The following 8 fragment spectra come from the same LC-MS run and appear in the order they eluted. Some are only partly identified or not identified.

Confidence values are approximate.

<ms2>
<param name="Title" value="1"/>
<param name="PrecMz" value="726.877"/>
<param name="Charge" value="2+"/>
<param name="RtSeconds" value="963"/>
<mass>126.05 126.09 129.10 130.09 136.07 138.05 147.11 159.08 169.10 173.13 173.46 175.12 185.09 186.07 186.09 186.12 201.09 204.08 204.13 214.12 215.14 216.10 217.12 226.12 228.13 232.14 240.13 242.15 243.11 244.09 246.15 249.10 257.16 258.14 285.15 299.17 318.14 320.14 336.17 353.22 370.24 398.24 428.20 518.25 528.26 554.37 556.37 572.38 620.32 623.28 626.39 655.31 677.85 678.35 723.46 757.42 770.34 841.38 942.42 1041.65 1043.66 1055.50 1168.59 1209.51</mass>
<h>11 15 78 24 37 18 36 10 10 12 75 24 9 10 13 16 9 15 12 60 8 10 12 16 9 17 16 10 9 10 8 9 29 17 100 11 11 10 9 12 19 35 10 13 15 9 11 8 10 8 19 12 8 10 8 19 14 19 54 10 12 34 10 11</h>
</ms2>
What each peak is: 147.11 [y_1 +K]; 518.25 [y_5]; 655.31 [y_6 +H]; 770.34 [y_7 +D]; 841.38 [y_8 +A]; 942.42 [y_9 +T]; 1055.50 [y_10 +I]; 528.26 [y_10++]; 1168.59 [y_11 +I]; 620.32 [y_12++ +A]; 214.12 [b_3 +GGV]; 285.15 [b_4 +A]; 398.24 [b_5 +I]; 129.10 [y_1-H2O]; 130.09 [y_1-NH3]; 258.14 [y_2-H2O]; 186.12 [a_3]; 257.16 [a_4]; 370.24 [a_5]; 228.13 [int. GVA]; 243.11 [int. GNA]
Best hit: GGVAIITADHGNAEK, high, 99%
PTMs: none; Share of listed intensity explained: 51%; Neutral mass: 1451.739 Da

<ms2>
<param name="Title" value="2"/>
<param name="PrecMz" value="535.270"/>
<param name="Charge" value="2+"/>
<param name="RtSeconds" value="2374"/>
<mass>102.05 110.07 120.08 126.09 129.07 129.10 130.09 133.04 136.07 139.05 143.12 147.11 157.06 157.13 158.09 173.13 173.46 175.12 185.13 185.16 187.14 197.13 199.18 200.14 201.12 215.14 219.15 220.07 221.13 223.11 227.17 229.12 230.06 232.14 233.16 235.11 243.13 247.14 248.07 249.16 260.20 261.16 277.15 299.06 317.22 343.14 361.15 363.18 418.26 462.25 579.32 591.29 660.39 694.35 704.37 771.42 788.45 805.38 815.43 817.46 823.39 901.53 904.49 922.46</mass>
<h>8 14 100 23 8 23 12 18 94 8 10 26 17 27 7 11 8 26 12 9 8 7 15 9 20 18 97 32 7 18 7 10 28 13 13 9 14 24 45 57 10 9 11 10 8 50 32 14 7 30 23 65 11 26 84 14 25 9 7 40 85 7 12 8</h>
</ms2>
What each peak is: 175.12 [y_1 +R]; 579.32 [y_5]; 694.35 [y_6 +D]; 823.39 [y_7 +E]; 922.46 [y_8 +V]; 247.14 [b_2 +FV]; 158.09 [y_1-NH3]; 805.38 [y_7-H2O]; 219.15 [a_2]; 102.05 [imm(E)]; 120.08 [imm(F)]
Best hit: FVEDGSFLR, fairly high, 90%
PTMs: none; Share of listed intensity explained: 27%; Neutral mass: 1068.525 Da

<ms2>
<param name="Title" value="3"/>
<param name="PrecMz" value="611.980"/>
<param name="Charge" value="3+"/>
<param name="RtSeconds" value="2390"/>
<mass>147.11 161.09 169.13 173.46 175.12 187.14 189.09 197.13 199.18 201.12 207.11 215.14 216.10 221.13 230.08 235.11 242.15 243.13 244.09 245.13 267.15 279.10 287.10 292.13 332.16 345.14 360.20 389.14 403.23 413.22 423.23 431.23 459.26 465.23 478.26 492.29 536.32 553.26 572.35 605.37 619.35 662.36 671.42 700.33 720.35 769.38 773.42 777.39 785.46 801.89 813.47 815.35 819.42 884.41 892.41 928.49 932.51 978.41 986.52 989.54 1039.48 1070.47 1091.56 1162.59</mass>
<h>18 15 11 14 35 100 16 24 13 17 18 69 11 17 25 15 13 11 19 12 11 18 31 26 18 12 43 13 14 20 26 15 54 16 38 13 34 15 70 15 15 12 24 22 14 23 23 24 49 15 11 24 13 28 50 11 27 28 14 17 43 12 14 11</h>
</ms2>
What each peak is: none made
Best hit: unknown
Neutral mass: 1832.918 Da

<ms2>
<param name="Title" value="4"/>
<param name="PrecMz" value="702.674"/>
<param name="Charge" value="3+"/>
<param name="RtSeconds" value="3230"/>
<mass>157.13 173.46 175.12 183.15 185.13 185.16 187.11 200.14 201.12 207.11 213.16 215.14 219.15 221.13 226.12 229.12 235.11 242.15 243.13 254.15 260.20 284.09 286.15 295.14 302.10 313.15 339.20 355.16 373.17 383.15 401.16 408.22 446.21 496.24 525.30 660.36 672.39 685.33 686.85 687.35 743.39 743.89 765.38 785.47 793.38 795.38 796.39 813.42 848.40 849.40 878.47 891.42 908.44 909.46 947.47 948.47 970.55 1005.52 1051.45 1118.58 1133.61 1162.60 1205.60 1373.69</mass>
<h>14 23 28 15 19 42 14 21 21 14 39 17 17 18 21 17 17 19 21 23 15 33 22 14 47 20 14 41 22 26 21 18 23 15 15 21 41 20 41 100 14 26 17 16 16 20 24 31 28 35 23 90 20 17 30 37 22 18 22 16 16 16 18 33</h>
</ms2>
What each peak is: 260.20 [y_2 +IK]; 891.42 [y_8]; 446.21 [y_8++]; 1051.45 [y_9 +C(cam)]; 185.13 [b_2 +IA]; 242.15 [b_3 +G]; 813.42 [b_8]; 157.13 [a_2]
Best hit: IAGLMQQALEC(cam)PSC(cam)SAEIK, fairly high, 90%
PTMs: carbamidomethylation on C11 and carbamidomethylation on C14; Share of listed intensity explained: 15%; Neutral mass: 2105.000 Da

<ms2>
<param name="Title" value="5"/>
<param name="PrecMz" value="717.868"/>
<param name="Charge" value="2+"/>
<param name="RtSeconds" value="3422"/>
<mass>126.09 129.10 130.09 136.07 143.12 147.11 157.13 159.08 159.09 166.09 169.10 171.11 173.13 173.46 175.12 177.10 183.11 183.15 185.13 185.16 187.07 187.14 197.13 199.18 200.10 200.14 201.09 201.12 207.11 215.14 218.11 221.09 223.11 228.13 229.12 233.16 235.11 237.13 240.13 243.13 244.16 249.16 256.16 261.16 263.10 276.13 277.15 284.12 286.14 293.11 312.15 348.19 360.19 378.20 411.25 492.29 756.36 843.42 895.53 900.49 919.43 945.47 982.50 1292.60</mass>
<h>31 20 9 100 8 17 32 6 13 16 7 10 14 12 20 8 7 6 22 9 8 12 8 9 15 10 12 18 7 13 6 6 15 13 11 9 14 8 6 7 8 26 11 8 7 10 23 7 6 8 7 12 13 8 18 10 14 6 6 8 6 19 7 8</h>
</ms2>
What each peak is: none made
Best hit: no reliable match
Neutral mass: 1433.721 Da

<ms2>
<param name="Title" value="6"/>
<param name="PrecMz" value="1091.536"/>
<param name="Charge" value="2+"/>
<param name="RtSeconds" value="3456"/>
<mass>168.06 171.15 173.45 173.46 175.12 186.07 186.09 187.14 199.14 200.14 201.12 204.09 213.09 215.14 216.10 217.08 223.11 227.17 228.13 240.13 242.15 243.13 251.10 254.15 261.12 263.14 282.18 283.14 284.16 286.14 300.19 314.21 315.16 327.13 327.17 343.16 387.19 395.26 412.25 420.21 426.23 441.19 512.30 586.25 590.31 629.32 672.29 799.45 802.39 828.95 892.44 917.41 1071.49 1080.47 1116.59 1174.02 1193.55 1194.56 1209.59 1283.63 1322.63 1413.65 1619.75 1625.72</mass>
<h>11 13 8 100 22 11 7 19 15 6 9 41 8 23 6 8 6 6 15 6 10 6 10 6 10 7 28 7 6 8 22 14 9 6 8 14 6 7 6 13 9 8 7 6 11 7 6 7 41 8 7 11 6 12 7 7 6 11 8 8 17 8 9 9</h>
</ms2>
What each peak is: 420.21 [y_4]; 590.31 [y_6 +GI]; 802.39 [y_8 +PD]; 917.41 [y_9 +D]; 1080.47 [y_10 +Y]; 1193.55 [y_11 +I]; 1413.65 [y_13 +GY]; 1625.72 [y_15 +PD]; 199.14 [b_2 +VV]; 300.19 [b_3 +T]; 315.16 [y_3-H2O]; 282.18 [b_3-H2O]; 395.26 [b_4-H2O]; 171.15 [a_2]; 286.14 [int. DGI]; 314.21 [int. VTI]; 327.13 [int. GPDG]
Best hit: VVTISGPDGYIYDPDGISGEK, high, 99%
PTMs: none; Share of listed intensity explained: 30%; Neutral mass: 2181.057 Da

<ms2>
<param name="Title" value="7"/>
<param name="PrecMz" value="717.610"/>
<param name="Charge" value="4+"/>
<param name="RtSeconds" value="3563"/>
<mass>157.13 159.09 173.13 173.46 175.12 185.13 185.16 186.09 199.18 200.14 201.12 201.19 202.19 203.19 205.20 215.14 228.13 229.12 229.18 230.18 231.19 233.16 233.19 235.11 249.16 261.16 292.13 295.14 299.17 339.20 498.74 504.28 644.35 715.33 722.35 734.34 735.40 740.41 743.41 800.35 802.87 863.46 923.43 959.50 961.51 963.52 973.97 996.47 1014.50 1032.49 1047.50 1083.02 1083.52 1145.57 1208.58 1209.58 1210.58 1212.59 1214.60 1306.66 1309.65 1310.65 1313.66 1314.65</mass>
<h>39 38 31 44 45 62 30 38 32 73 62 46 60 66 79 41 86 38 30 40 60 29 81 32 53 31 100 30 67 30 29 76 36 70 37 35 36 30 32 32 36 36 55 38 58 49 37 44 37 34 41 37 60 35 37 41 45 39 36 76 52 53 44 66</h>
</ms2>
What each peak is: 800.35 [y_7]; 996.47 [y_9 +PV]; 498.74 [y_9++]; 734.34 [y_13++]; 802.87 [y_14++ +H]; 973.97 [y_17++ +TQI]; 1047.50 [y_18++ +F]; 1083.02 [y_19++ +A]; 722.35 [y_19+++]; 292.13 [b_3 +GAY]; 1083.52 [y_19++ iso1]
Best hit: GAYLANLAFTQIHPTC(cam)IPVHGEDQSK, fairly high, 90%
PTMs: carbamidomethylation on C16; Share of listed intensity explained: 16%; Neutral mass: 2866.411 Da

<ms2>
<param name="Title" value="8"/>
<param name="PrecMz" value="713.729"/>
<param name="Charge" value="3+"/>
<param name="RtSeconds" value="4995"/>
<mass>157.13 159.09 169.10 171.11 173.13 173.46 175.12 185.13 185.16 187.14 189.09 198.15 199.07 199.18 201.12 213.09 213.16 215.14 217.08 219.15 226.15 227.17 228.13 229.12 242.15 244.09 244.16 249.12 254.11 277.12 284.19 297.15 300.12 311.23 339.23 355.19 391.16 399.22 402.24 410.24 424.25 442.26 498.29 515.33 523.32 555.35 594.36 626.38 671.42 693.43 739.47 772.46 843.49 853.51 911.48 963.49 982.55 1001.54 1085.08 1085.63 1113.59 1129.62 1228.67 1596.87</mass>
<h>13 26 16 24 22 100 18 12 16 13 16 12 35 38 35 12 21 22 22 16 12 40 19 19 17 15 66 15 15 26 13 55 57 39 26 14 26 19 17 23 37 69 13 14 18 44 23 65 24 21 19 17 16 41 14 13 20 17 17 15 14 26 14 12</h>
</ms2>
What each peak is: 244.16 [y_2 +PK]; 442.26 [y_4 +PT]; 555.35 [y_5 +L]; 626.38 [y_6 +A]; 739.47 [y_7 +L]; 853.51 [y_8 +N]; 982.55 [y_9 +E]; 1129.62 [y_10 +F]; 217.08 [b_2 +DT]; 911.48 [b_9]; 226.15 [y_2-H2O]; 424.25 [y_4-H2O]; 199.07 [b_2-H2O]; 300.12 [b_3-H2O]; 189.09 [a_2]; 284.19 [int. LAV]; 297.15 [int. PAQ]; 391.16 [int. FEN]; 410.24 [int. PAQI]; 523.32 [int. PAQIL]; 594.36 [int. PAQILA]
Best hit: DTTPAQILAVFENLALPTPK, high, 99%
PTMs: none; Share of listed intensity explained: 44%; Neutral mass: 2138.165 Da

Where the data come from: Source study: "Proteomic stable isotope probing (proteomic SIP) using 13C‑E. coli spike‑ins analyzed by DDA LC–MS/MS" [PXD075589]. Recorded for this sample: organism: mouse gut microbiome with Escherichia coli spike-in; material: feces peptides spiked with E. coli peptides; treatment: 13C-labeled E. coli peptide spike-in; dose: 50 atom% 13C. enzyme=trypsin. The measurements used Orbitrap Fusion as the mass spectrometer and HCD for fragmentation.